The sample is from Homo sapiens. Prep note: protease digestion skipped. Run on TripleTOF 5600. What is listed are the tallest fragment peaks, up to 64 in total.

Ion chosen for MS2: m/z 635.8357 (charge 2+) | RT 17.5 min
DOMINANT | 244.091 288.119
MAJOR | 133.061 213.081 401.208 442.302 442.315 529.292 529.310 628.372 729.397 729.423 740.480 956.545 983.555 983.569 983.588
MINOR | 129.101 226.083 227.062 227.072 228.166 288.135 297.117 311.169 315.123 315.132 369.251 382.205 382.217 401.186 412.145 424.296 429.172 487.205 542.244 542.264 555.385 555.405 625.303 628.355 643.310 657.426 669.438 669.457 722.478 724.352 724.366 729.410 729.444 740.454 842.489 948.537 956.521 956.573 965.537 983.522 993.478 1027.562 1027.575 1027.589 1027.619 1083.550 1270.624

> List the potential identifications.
#1 DQANLTVKLPDG (high)

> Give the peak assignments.
y3 +PDG	288.119
y4 +L	401.208
y5 +K	529.292
y6 +V	628.372
y7 +T	729.410
y8 +L	842.489
y9 +N	956.545
y10 +A	1027.575
b2 +DQ	244.091
b3 +A	315.132
b4 +N	429.172
b5 +L	542.264
b6 +T	643.310
b9 +VKL	983.555
b2-H2O	226.083
b2-NH3	227.062
b3-H2O	297.117
b4-NH3	412.145
b6-H2O	625.303
b7-H2O	724.366
b9-H2O	965.537
int. LTVK	442.302

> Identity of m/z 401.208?
m/z 401.208 represents y4, namely the last 4 residues (LPDG), charge 1+.